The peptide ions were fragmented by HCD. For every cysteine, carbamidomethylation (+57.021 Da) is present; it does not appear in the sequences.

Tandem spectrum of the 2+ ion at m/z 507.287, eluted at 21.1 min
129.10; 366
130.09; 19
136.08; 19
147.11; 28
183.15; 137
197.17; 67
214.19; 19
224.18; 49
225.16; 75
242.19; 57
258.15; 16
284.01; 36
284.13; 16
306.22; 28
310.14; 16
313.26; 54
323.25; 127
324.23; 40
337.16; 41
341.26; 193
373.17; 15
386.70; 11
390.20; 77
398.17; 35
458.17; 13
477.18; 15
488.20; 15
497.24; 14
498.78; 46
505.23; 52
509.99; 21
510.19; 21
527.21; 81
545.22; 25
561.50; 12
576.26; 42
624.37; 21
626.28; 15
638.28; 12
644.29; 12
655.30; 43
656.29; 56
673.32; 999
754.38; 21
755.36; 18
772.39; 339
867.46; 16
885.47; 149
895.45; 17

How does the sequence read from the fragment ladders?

The precursor at m/z 507.287 with charge 2+ has a neutral mass of 1012.559 Da.

y fragments, read from the C-terminus, starting with one water and one proton (19.018):
y1 147.11: +128.09 = K
y3 390.20: +243.09 = possibly D + Q, or E + N, or G + W
y4 505.23: +115.03 = D
y5 576.26: +71.03 = A
y6 673.32: +97.06 = P
y7 772.39: +99.07 = V
y8 885.47: +113.08 = L/I
Gap from the last y ion to MH+: 128.10 = K

b ions read from the N-terminal end; the starting point is a proton (1.007):
b2 242.19: +241.18 = possibly K + L/I
b3 341.26: +99.07 = V
b 624.37: +283.11 = an open gap
b 867.46: +243.09 = possibly D + Q, or E + N, or G + W
Delta (MH+ - H2O - last b): 128.10 = K

That gives KLVPAD[243.09]K; these steps do not settle the rest. Mass does not tell L from I, so L stands for either.

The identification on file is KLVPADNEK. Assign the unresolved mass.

- NE: calculated 243.086, observed 243.09
Total: 1012.555 Da calculated, 1012.559 Da from the precursor.

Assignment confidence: 99%
Fragment assignments: y(1) = 147.11, y(3) = 390.20, y(4) = 505.23, y(5) = 576.26, y(6) = 673.32, y(6)²⁺ = 337.16, y(7) = 772.39, y(7)²⁺ = 386.70, y(8) = 885.47, b(2) = 242.19, b(3) = 341.26, b(6) = 624.37, b(8) = 867.46, y(1)-H2O = 129.10, y(1)-NH3 = 130.09, y(2)-H2O = 258.15, y(3)-NH3 = 373.17, y(4)-NH3 = 488.20, y(6)-H2O = 655.30, y(6)-NH3 = 656.29, y(7)-H2O = 754.38, y(7)-NH3 = 755.36, b(2)-H2O = 224.18, b(2)-NH3 = 225.16, b(3)-H2O = 323.25, b(3)-NH3 = 324.23, a(2) = 214.19, a(3) = 313.26, parent-NH3²⁺ = 498.78, int PAD = 284.13, int PADN = 398.17, int PADNE = 527.21